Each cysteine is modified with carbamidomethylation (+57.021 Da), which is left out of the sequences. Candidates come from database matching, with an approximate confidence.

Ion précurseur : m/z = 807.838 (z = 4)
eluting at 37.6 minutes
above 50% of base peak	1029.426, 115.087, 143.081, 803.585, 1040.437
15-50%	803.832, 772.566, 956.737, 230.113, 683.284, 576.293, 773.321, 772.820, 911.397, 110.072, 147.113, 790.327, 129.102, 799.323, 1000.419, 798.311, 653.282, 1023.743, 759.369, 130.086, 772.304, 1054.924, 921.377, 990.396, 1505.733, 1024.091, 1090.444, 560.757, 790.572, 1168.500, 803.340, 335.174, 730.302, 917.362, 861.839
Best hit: AASMSN(deam)RSDKAEEQCQEHQELDCTSGMK [confident]
Calculated mass: 3227.3224 Da; Matched intensity: 79%; From protein: A-kinase anchor protein 4 (AKAP4, Q5JQC9); Protein's organism: Homo sapiens
Assigned peaks:
mz,ion
110.072,imm(H)
115.087,a2
129.102,y1-H2O
130.086,y1-NH3
143.081,b2
147.113,y1
230.113,b3
335.174,y3
560.757,b11^2
653.282,y11^2
683.284,y6
730.302,b19^3
772.820,y13-H2O^2
773.321,b20^3
798.311,y7
803.340,prec-H2O^4
803.585,prec-NH3^4
803.832,prec-NH3^4 isotope
861.839,y14^2
911.397,y8
917.362,y15-NH3^2
921.377,b9
956.737,y24^3
990.396,y16^2
1000.419,y25^3
1029.426,y26^3
1040.437,y9
1054.924,y17^2
1090.444,y18^2
1168.500,y10

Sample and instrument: Taxon: Homo sapiens. Protease: trypsin. Fragmentation: HCD.